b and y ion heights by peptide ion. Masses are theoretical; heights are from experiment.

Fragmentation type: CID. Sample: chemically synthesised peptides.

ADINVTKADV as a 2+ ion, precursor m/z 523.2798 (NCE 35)
[187.071,88] <b2>, [233.113,112] <y2>
[300.155,112] <b3>, [304.150,75] <y3>
[316.684,12] <y6 2+>, [371.708,38] <b7 2+>
[373.706,25] <y7 2+>, [407.227,88] <b8 2+>
[414.198,162] <b4>, [430.248,312] <y8 2+>
[432.245,200] <y4>, [464.740,688] <b9 2+>
[487.761,50] <y9 2+>, [513.267,575] <b5>
[533.293,1000] <y5>, [614.314,137] <b6>
[632.361,312] <y6>, [742.409,150] <b7>
[746.404,550] <y7>, [813.446,213] <b8>
[859.488,112] <y8>, [928.473,350] <b9>

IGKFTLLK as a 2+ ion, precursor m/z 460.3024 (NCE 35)
[147.113,150] <y1>, [171.113,40] <b2>
[260.197,120] <y2>, [299.208,60] <b3>
[373.281,110] <y3>, [375.250,690] <y6 2+>
[403.760,1000] <y7 2+>, [446.276,140] <b4>
[474.329,200] <y4>, [547.324,50] <b5>
[621.397,830] <y5>, [660.408,230] <b6>
[749.492,200] <y6>, [773.492,420] <b7>
[806.513,640] <y7>

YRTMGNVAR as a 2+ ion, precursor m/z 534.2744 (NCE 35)
[175.119,230] <y1>, [246.156,40] <y2>
[276.634,30] <b4 2+>, [320.172,180] <b2>
[324.168,20] <y6 2+>, [345.224,40] <y3>
[362.166,20] <b6 2+>, [374.692,10] <y7 2+>
[411.700,100] <b7 2+>, [421.219,60] <b3>
[447.219,90] <b8 2+>, [452.743,50] <y8 2+>
[459.267,50] <y4>, [516.289,650] <y5>
[552.260,50] <b4>, [609.281,50] <b5>
[647.329,300] <y6>, [723.324,180] <b6>
[748.377,1000] <y7>, [822.393,320] <b7>
[893.430,620] <b8>, [904.478,10] <y8>

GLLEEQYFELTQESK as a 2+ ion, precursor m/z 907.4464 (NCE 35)
[284.197,30] <b3>, [363.187,90] <y3>
[413.239,60] <b4>, [491.246,230] <y4>
[542.282,80] <b5>, [592.294,670] <y5>
[670.341,130] <b6>, [701.330,10] <y11 2+>
[705.378,470] <y6>, [765.852,20] <y12 2+>
[822.394,120] <y13 2+>, [833.404,360] <b7>
[834.420,770] <y7>, [980.472,250] <b8>
[981.489,1000] <y8>, [1109.515,270] <b9>
[1144.552,620] <y9>, [1222.599,410] <b10>
[1272.611,350] <y10>, [1323.647,220] <b11>
[1401.653,290] <y11>, [1451.705,100] <b12>
[1530.696,130] <y12>, [1580.748,120] <b13>
[1667.780,60] <b14>

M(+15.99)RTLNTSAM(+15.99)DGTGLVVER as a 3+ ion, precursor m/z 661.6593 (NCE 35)
[251.653,29] <y4 2+>, [304.144,235] <b2>
[367.187,59] <b6 2+>, [387.229,59] <y7 2+>
[403.230,676] <y3>, [415.740,59] <y8 2+>
[446.221,206] <b8 2+>, [473.254,118] <y9 2+>
[502.298,765] <y4>, [518.276,177] <b4>
[519.739,559] <b9 2+>, [546.771,912] <y10 2+>
[577.252,706] <b10 2+>, [582.290,500] <y11 2+>
[605.763,618] <b11 2+>, [615.382,412] <y5>
[625.806,735] <y12 2+>, [632.318,353] <b5>
[656.287,59] <b12 2+>, [672.404,941] <y6>
[676.330,382] <y13 2+>, [684.798,177] <b13 2+>
[733.366,618] <b6>, [741.340,676] <b14 2+>
[773.452,529] <y7>, [789.893,147] <y15 2+>
[790.874,1000] <b15 2+>, [820.398,471] <b7>
[830.473,441] <y8>, [840.417,676] <y16 2+>
[891.435,794] <b8>, [904.930,294] <b17 2+>
[918.468,118] <y17 2+>, [945.500,529] <y9>
[1038.471,147] <b9>, [1092.535,265] <y10>
[1153.498,29] <b10>, [1163.573,59] <y11>

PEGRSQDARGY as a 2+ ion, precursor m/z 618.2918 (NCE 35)
[440.225,30] <b4>, [466.241,1000] <y4>
[476.733,20] <y8 2+>, [499.244,110] <b9 2+>
[505.244,760] <y9 2+>, [527.257,40] <b5>
[569.765,20] <y10 2+>, [581.268,20] <y5>
[655.316,10] <b6>, [709.326,10] <y6>
[770.343,860] <b7>, [796.358,50] <y7>
[841.380,10] <b8>

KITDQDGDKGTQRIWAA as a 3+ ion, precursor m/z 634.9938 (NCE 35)
[242.186,30] <b2>, [343.234,10] <b3>
[347.171,20] <y3>, [423.235,10] <y7 2+>
[451.746,10] <y8 2+>, [458.261,180] <b4>
[460.255,40] <y4>, [501.249,10] <b9 2+>
[515.793,100] <y9 2+>, [529.759,20] <b10 2+>
[573.307,50] <y10 2+>, [580.283,50] <b11 2+>
[586.320,50] <b5>, [601.817,420] <y11 2+>
[616.357,100] <y5>, [644.312,10] <b12 2+>
[659.331,90] <y12 2+>, [701.346,140] <b6>
[722.363,40] <b13 2+>, [723.360,210] <y13 2+>
[744.415,70] <y6>, [758.368,50] <b7>
[778.905,70] <b14 2+>, [780.874,70] <y14 2+>
[831.398,1000] <y15 2+>, [845.463,50] <y7>
[871.945,120] <b15 2+>, [873.395,180] <b8>
[887.940,750] <y16 2+>, [902.484,160] <y8>
[907.463,70] <b16 2+>, [1001.490,30] <b9>
[1030.579,40] <y9>, [1058.511,50] <b10>
[1202.628,40] <y11>

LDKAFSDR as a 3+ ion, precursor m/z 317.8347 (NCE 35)
[175.119,30] <y1>, [189.093,20] <y3 2+>
[229.118,20] <b2>, [262.627,10] <y4 2+>
[288.163,30] <b5 2+>, [290.146,20] <y2>
[357.213,20] <b3>, [362.193,110] <y6 2+>
[377.178,100] <y3>, [419.706,1000] <y7 2+>
[524.246,20] <y4>, [595.283,40] <y5>

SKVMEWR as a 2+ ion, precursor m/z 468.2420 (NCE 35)
[175.119,20] <y1>, [216.134,260] <b2>
[315.203,180] <b3>, [360.679,10] <y5 2+>
[361.198,350] <y2>, [381.186,10] <b6 2+>
[424.726,100] <y6 2+>, [446.243,120] <b4>
[490.241,110] <y3>, [575.286,170] <b5>
[621.281,620] <y4>, [720.350,1000] <y5>
[761.365,20] <b6>

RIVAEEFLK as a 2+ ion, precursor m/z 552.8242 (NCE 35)
[260.197,230] <y2>, [270.192,20] <b2>
[285.174,20] <b5 2+>, [349.695,20] <b6 2+>
[369.261,50] <b3>, [407.265,430] <y3>
[418.232,10] <y7 2+>, [423.229,50] <b7 2+>
[440.298,90] <b4>, [474.774,30] <y8 2+>
[479.771,30] <b8 2+>, [536.308,380] <y4>
[569.341,420] <b5>, [665.350,30] <y5>
[698.383,970] <b6>, [736.388,60] <y6>
[835.456,50] <y7>, [845.452,1000] <b7>
[948.540,70] <y8>, [958.536,970] <b8>